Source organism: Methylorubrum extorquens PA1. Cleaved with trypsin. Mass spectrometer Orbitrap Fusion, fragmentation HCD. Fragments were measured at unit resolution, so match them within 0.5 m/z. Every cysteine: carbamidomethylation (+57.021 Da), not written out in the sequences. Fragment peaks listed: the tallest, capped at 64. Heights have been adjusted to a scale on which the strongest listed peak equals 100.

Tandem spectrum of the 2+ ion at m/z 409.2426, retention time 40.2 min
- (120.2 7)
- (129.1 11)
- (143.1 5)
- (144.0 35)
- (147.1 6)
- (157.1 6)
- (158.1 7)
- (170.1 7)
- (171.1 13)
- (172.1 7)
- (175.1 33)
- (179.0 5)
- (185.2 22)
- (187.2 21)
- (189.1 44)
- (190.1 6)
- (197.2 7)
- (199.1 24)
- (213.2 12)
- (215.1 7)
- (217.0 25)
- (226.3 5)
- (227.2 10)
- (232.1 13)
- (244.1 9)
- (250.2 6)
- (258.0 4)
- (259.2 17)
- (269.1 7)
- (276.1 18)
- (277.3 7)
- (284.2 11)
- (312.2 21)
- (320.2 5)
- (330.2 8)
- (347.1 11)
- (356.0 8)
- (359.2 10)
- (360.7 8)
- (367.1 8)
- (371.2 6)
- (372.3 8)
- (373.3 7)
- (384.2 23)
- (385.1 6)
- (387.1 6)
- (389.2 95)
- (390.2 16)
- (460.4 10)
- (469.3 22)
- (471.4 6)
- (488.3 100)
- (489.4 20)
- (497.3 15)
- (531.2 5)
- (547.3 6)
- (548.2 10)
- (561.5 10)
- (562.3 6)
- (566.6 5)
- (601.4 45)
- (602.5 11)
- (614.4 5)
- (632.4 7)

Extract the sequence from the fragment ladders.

Neutral mass 816.471 Da (precursor m/z 409.2426, 2+).

The y ions, taken from the C-terminus, build up from water plus a proton (19.018):
y1 175.1: +156.1 = R
y2 276.1: +101.0 = T
y3 389.2: +113.1 = L/I
y4 488.3: +99.1 = V
y5 601.4: +113.1 = L/I
From the last y ion to the intact peptide (MH+): 216.1 = a gap that fits D + T, or E + S (order open)

Beginning at a proton (1.007), read the b ions from the N-terminus:
b2 217.0: +216.0 = a gap that fits D + T, or E + S (order open)
b3 330.2: +113.2 = L/I

Result: <216.0>LVLTR, incomplete where a mass is shown. Leu and Ile weigh the same, so both are written L.

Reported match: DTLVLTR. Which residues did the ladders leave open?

DT accounts for the 216.0 gap (calc. 216.075).
Its calculated mass is 816.471 Da, and the precursor gives 816.471.

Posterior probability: 99%
Annotated peaks:
157.1	y1-H2O
158.1	y1-NH3
175.1	y1
189.1	a2
199.1	b2-H2O
217.0	b2
259.2	y2-NH3
276.1	y2
312.2	b3-H2O
330.2	b3
371.2	y3-H2O
389.2	y3
390.2	y3 isotope
488.3	y4
489.4	y4 isotope
601.4	y5
602.5	y5 isotope